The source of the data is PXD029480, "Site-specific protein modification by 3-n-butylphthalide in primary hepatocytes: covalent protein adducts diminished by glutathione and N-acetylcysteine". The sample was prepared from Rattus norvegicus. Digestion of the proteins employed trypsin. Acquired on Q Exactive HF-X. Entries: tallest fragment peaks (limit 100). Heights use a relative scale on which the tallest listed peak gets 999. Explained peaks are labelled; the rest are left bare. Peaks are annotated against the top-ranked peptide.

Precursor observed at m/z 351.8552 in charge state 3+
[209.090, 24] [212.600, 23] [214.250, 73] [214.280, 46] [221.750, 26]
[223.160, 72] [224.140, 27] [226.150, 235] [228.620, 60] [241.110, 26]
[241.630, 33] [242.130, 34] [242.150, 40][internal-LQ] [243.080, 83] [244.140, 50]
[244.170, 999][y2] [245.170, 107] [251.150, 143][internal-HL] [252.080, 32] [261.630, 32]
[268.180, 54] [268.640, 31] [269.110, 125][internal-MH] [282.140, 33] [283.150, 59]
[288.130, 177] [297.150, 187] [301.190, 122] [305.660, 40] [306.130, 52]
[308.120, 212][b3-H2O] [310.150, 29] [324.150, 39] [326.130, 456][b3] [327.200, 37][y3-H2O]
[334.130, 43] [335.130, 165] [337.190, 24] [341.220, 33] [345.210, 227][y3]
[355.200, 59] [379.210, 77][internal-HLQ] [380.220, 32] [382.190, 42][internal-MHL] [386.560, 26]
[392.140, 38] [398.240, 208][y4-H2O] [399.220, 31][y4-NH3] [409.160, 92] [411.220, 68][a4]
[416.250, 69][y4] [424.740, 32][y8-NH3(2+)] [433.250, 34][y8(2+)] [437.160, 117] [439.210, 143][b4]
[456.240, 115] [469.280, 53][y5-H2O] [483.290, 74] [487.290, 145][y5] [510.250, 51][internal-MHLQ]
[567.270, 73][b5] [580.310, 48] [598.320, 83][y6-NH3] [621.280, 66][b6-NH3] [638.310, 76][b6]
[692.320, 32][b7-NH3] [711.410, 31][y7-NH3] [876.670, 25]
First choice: GMHLQAATPK
Estimated confidence: 99%
Modifications: none | Calculated monoisotopic mass: 1052.5437 Da | Intensity explained: 57% | Peptide ends: one end was not made by the enzyme